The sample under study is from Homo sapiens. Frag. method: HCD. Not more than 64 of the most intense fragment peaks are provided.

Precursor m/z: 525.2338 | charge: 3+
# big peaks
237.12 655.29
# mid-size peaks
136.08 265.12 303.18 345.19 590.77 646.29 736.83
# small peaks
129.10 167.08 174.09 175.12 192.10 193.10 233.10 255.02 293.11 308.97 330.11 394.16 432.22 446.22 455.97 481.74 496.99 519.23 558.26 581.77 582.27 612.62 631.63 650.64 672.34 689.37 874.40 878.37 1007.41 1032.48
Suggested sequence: TYEMSASDTRQ[+0.9840]RQ
Estimated confidence: medium
Lower-ranked matches: TYEMSASDTRQRQ[+0.9840] [very low]
Protein match: Differentially expressed in FDCP 6 homolog (DEF6, Q9H4E7); Residues: 289-301; Protein's organism: Homo sapiens; Neutral mass: 1572.680 Da
Ions assigned (top candidate): [(303.18, "y2"), (432.22, "y3"), (689.37, "y5"), (345.19, "y5^2"), (446.22, "y7^2"), (481.74, "y8^2"), (590.77, "y10^2"), (655.29, "y11^2"), (736.83, "y12^2"), (265.12, "b2"), (394.16, "b3"), (672.34, "y5-NH3"), (874.40, "y7-NH3"), (1032.48, "y9-NH3"), (581.77, "y10-H2O^2"), (646.29, "y11-H2O^2"), (237.12, "a2"), (519.23, "precursor-H2O^3"), (293.11, "int(YE)"), (136.08, "imm. Y"), (582.27, "y10-H2O^2+i")]